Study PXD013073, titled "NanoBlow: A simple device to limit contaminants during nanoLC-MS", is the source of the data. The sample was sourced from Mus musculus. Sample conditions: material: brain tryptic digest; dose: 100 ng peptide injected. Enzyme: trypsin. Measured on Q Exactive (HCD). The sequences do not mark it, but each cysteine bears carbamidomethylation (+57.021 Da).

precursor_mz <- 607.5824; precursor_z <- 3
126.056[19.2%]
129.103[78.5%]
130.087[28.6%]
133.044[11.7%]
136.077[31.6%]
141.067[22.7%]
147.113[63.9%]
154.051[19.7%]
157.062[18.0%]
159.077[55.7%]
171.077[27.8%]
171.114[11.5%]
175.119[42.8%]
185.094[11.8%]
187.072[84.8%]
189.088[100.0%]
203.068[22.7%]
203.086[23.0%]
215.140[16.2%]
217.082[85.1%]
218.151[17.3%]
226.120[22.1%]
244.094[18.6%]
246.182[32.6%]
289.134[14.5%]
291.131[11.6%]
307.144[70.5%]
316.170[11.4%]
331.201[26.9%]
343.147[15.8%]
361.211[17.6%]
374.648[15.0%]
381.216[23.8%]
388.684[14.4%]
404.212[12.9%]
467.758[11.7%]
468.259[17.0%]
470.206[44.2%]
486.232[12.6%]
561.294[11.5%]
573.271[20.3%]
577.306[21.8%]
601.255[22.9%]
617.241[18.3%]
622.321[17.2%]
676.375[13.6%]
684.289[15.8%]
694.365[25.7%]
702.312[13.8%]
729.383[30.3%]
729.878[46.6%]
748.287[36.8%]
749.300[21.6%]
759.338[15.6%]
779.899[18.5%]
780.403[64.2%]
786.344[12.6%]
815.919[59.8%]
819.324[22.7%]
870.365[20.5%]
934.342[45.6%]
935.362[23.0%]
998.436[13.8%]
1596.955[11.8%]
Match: SENKNEGQDAM(ox)MYCK, 50%; alternatively SENKNEGQDAMM(ox)YCK, 50%
Too few site-determining ions to place the modification firmly.
Species: Mus musculus; Measured neutral mass: 1819.725 Da
Peak labels, assuming the first: y1 (147.113), y2 (307.144), y3 (470.206), y4 (601.255), y5 (748.287), y5++ (374.648), y6 (819.324), y7 (934.342), b2 (217.082), b5 (573.271), b6 (702.312), b7 (759.338), y1-H2O (129.103), y1-NH3 (130.087), y2-H2O (289.134), b6-H2O (684.289), b6-NH3++ (343.147), b8-NH3 (870.365), b13-NH3++ (749.300), a2 (189.088), internal-ENKN (486.232), imm(C(cam)) (133.044), imm(Y) (136.077)